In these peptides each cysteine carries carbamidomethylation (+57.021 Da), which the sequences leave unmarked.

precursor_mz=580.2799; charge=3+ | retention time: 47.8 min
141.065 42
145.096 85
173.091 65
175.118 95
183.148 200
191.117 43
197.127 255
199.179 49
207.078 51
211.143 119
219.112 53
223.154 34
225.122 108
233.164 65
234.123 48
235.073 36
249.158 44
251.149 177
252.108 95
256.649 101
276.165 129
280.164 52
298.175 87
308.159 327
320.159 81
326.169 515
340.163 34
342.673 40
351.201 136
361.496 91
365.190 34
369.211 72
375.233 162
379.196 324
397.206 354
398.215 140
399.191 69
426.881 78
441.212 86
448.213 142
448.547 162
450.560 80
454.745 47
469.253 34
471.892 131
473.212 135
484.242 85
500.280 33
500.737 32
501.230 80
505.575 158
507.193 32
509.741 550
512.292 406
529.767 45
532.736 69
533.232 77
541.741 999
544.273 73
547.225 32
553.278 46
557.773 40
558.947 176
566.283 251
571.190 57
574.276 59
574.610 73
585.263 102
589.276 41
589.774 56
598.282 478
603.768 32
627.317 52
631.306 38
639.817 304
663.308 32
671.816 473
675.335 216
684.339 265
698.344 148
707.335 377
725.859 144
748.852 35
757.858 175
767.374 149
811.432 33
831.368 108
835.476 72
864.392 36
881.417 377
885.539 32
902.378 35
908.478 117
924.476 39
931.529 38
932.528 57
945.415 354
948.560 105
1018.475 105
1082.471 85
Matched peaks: 541.741 -> y9 2+; 509.741 -> y9-CH4SO 2+; 326.169 -> b3; 598.282 -> y10 2+; 671.816 -> y11 2+; 512.292 -> y4; 881.417 -> y8-CH4SO; 707.335 -> y12 2+; 397.206 -> b4; 945.415 -> y8; 308.159 -> b3-H2O; 379.196 -> b4-H2O; 639.817 -> y11-CH4SO 2+; 684.339 -> y6; 197.127 -> a2; 566.283 -> y10-CH4SO 2+; 675.335 -> y12-CH4SO 2+; 251.149 -> LH internal; 558.947 -> prec-CH4SO 3+; 757.858 -> y13 2+; 375.233 -> y3; 505.575 -> y13 3+; 767.374 -> y7-CH4SO; 725.859 -> y13-CH4SO 2+; 398.215 -> FLH internal; 473.212 -> y8 2+; 471.892 -> y12 3+; 276.165 -> y2; 831.368 -> y7; 225.122 -> b2; 1018.475 -> y9-CH4SO; 256.649 -> y4 2+; 252.108 -> HN internal; 175.118 -> y1; 298.175 -> a3; 441.212 -> y8-CH4SO 2+; 1082.471 -> y9; 145.096 -> TA-CO internal; 320.159 -> TAF internal; 533.232 -> y9-NH3 2+; 544.273 -> b5; 574.610 -> prec-NH3 3+; 369.211 -> a4; 532.736 -> y9-H2O 2+; 173.091 -> TA internal; 574.276 -> prec-H2O 3+; 589.774 -> y10-NH3 2+; 219.112 -> AF internal; 627.317 -> y5; 191.117 -> AF-CO internal; 589.276 -> y10-H2O 2+; 342.673 -> y6 2+; 748.852 -> y13-H2O 2+; 365.190 -> LHN internal; 223.154 -> LH-CO internal; 469.253 -> AFLH internal; 663.308 -> y11-NH3 2+
Putative peptide: [Glu->pyro-Glu]-ELTAFLHNM[Oxidation]GDHVTR - moderate, 75%

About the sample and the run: Digestion protease: trypsin. The instrument was Orbitrap Fusion Lumos, and the fragmentation method was HCD.